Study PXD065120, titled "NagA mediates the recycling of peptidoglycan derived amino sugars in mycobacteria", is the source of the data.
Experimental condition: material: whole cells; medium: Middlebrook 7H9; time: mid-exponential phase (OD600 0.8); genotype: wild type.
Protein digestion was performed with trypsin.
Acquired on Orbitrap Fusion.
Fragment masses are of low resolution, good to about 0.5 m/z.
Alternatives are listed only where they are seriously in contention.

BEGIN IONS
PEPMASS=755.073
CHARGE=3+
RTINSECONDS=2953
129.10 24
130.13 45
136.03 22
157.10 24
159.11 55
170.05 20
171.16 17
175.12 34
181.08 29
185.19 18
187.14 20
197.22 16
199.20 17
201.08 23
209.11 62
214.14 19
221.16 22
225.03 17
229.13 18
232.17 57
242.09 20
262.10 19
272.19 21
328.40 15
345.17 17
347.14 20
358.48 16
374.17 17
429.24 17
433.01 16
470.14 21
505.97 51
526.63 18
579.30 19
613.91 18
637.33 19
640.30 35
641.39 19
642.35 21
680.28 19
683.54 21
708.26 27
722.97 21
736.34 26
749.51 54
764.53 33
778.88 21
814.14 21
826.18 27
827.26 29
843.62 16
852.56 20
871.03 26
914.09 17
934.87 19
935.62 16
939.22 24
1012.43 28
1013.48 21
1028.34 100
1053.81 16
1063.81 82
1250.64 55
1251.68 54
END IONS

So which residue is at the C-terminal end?
R, that is, arginine.

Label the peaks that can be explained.
1028.34,y19²⁺
1063.81,y20²⁺
209.11,b2
749.51,precursor-H2O³⁺
505.97,y9²⁺
175.12,y1
764.53,y14²⁺
181.08,a2
708.26,y13²⁺ or a7
736.34,b7
157.10,y1-H2O
272.19,y2
814.14,y15²⁺
637.33,b6
613.91,y11²⁺

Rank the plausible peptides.
HAGEELVLSTSEPTTVAIRPR
Assignment confidence: 99%
Also possible: -

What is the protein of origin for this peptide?
Glycosyl transferase (MSMEG_1608, A0QSU9), residues 744 to 764 (shared; other genes: 1).

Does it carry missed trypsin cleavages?
Zero.

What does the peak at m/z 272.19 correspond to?
m/z 272.19, ion y2, the last 2 residues (PR), charge 1+.